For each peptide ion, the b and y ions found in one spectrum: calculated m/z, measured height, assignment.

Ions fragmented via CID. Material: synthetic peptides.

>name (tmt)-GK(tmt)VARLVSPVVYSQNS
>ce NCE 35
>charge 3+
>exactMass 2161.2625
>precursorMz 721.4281
# mass/charge	norm. int.	label
348.151	2	y3
435.183	2	y4
485.832	1	b5^2
542.374	1	b6^2
591.908	8	b7^2
598.247	4	y5
635.424	10	b8^2
674.865	3	y12^2
683.950	1	b9^2
697.315	2	y6
710.383	17	y13^2
733.485	33	b10^2
783.019	100	b11^2
864.550	83	b12^2
893.436	2	y8
908.066	40	b13^2
972.096	47	b14^2
980.468	2	y9
1029.117	1	b15^2

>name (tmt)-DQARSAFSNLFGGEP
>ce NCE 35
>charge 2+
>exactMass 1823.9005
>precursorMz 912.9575
# mass/charge	norm. int.	label
345.197	3	b1
603.807	5	b9^2
660.349	7	b10^2
700.394	1	b4
733.883	13	b11^2
762.394	9	b12^2
790.905	16	b13^2
855.426	100	b14^2
858.463	2	b6
1005.531	2	b7
1206.606	2	b9
1319.691	3	b10
1466.759	1	b11
1480.718	2	y14

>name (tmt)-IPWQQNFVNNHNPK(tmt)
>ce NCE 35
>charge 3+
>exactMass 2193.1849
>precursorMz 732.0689
# mass/charge	norm. int.	label
343.254	35	b1
362.719	4	y4^2
376.276	20	y1
419.740	1	y5^2
440.307	1	b2
473.328	84	y2
476.762	5	y6^2
526.296	4	y7^2
587.371	25	y3
599.830	4	y8^2
626.386	5	b3
656.852	6	y9^2
720.881	29	y10^2
724.430	5	y4
754.445	9	b4
784.910	5	y11^2
804.418	23	b11^2
838.473	9	y5
861.439	62	b12^2
877.950	2	y12^2
882.503	6	b5
909.966	8	b13^2
926.476	100	y13^2
952.516	13	y6
996.546	8	b6
1051.585	3	y7
1143.615	5	b7
1198.653	2	y8
1242.683	8	b8
1356.726	5	b9
1470.769	6	b10

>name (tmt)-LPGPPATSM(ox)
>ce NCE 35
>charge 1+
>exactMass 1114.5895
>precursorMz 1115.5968
# mass/charge	norm. int.	label
343.254	2	b1
440.307	1	b2
497.328	3	b3
522.223	1	y5
594.381	1	b4
619.276	22	y6
676.297	2	y7
691.434	2	b5
762.471	5	b6
773.350	100	y8
863.519	9	b7
950.551	10	b8

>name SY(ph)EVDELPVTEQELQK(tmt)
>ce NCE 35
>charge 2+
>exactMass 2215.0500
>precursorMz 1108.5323
# mass/charge	norm. int.	label
331.069	1	b2
376.276	6	y1
460.112	5	b3
504.334	4	y2
559.180	5	b4
617.418	5	y3
650.869	2	y9^2
674.207	5	b5
746.461	4	y4
803.250	5	b6
829.446	1	y12^2
874.520	7	y5
916.334	15	b7
943.501	4	y14^2
1003.562	8	y6
1013.386	2	b8
1065.016	3	y15^2
1203.678	2	y8
1213.502	2	b10
1300.731	100	y9
1342.545	3	b11
1413.815	14	y10
1470.604	1	b12
1542.858	4	y11
1599.646	2	b13
1657.885	5	y12
1712.730	1	b14
1840.789	4	b15

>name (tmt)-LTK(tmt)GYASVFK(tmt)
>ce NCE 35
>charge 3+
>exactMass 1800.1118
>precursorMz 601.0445
# mass/charge	norm. int.	label
343.254	17	b1
376.276	32	y1
401.284	21	b3^2
429.794	20	b4^2
444.302	9	b2
511.326	100	b5^2
523.344	84	y2
546.845	61	b6^2
590.361	37	b7^2
622.413	24	y3
639.895	71	b8^2
679.416	29	y8^2
709.445	55	y4
713.429	33	b9^2
729.940	93	y9^2
780.482	43	y5
801.560	4	b3
858.581	2	b4
943.545	7	y6
1000.567	15	y7
1021.645	4	b5
1092.682	4	b6
1179.714	4	b7
1278.782	3	b8
1425.851	2	b9

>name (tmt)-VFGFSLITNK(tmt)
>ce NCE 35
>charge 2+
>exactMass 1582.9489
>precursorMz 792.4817
# mass/charge	norm. int.	label
329.239	55	b1
376.276	31	y1
409.271	1	y5^2
476.307	33	b2
490.319	30	y2
526.321	3	y7^2
533.328	34	b3
591.366	92	y3
628.366	9	y9^2
680.397	52	b4
704.450	69	y4
767.429	55	b5
817.534	30	y5
880.513	62	b6
904.567	62	y6
993.597	66	b7
1051.635	31	y7
1094.645	28	b8
1108.656	65	y8
1208.688	17	b9
1255.725	100	y9

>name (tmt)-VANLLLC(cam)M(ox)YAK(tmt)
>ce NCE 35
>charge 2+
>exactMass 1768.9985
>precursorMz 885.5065
# mass/charge	norm. int.	label
376.276	2	y1
447.313	1	y2
514.319	1	b3
627.403	2	b4
740.487	3	b5
853.571	100	b6
917.442	2	y5
1013.602	1	b7
1030.526	2	y6
1143.610	2	y7
1441.774	1	y10

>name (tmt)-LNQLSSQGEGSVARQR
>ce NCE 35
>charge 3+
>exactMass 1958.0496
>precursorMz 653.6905
# mass/charge	norm. int.	label
230.143	10	y3^2
265.662	2	y4^2
303.178	6	y2
315.196	6	y5^2
343.254	8	b1
358.712	2	y6^2
387.222	62	y7^2
457.297	9	b2
459.279	2	y3
480.254	6	y9^2
530.316	4	y4
544.284	4	y10^2
585.356	34	b3
587.800	9	y11^2
629.384	5	y5
631.316	15	y12^2
687.858	9	y13^2
698.440	27	b4
716.416	3	y6
751.887	7	y14^2
773.438	6	y7
785.472	24	b5
808.909	41	y15^2
828.947	24	b14^2
872.504	8	b6
892.976	39	b15^2
902.480	100	y8
959.502	3	y9
1000.562	7	b7
1057.584	4	b8
1186.627	18	b9
1243.648	1	b10